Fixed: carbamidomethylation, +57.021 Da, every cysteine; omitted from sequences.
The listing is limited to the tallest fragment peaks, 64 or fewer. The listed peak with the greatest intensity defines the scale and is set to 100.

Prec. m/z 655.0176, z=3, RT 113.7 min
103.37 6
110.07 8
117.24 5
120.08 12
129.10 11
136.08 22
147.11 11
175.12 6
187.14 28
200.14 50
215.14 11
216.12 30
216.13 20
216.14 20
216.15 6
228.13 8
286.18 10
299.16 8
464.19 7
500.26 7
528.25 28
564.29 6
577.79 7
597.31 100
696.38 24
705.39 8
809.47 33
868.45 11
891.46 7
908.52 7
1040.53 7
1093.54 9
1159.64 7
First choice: NIYYHINHVLVPPPMR
Match confidence: 0.99
Alternatives: none close
PTMs: none | Monoisotopic mass: 1962.0298 Da | Precursor mass error: +0.6 ppm | Intensity explained: 62% | Protein: Hydrogenase expression/formation protein HypD (hypD, B9L934) | Measured neutral mass: 1962.031 Da
Peak assignments: {"175.12": "y1", "500.26": "y4", "597.31": "y5", "299.16": "y5²⁺", "696.38": "y6", "809.47": "y7", "1159.64": "y10", "705.39": "y12²⁺", "868.45": "y14²⁺", "228.13": "b2", "528.25": "b8²⁺", "577.79": "b9²⁺", "200.14": "a2", "464.19": "internal YYH", "110.07": "Imm-H", "136.08": "Imm-Y"}

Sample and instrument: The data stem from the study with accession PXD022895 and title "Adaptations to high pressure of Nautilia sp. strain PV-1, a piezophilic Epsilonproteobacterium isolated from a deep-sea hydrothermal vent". The sample was taken from Nautilia sp. PV-1. The sample: strain: PV-1; material: cells; genome: NZ_CP026530. Proteins were subjected to digestion with trypsin. The instrument in this experiment was Q Exactive HF.